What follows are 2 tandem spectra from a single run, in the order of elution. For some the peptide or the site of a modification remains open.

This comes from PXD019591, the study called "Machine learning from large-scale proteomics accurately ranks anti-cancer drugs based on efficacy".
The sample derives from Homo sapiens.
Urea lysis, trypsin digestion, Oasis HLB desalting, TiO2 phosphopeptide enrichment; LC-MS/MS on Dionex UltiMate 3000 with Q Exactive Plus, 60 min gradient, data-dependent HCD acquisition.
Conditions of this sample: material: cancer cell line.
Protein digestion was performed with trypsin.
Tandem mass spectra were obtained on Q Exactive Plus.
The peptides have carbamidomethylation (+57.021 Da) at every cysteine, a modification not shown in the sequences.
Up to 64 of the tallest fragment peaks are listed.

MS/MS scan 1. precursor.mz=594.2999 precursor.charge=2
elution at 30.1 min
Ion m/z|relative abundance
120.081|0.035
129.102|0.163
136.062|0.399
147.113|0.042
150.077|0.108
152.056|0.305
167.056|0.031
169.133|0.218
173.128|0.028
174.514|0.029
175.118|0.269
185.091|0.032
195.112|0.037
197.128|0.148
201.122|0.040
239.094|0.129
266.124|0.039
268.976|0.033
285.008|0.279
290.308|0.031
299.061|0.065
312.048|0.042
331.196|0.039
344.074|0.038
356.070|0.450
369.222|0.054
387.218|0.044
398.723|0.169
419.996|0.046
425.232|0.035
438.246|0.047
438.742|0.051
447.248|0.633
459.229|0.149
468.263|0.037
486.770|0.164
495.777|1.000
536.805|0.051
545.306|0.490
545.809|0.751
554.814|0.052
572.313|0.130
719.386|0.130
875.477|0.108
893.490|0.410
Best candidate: unassigned

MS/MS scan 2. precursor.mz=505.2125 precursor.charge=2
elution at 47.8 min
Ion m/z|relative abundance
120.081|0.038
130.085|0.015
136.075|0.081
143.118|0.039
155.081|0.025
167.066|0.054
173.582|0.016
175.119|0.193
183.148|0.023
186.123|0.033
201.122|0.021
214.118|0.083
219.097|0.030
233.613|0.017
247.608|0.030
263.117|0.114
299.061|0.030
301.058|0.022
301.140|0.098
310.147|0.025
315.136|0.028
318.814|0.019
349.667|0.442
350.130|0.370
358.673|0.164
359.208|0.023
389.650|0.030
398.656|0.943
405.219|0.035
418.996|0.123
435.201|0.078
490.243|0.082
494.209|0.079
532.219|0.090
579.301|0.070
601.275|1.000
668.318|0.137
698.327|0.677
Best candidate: unidentified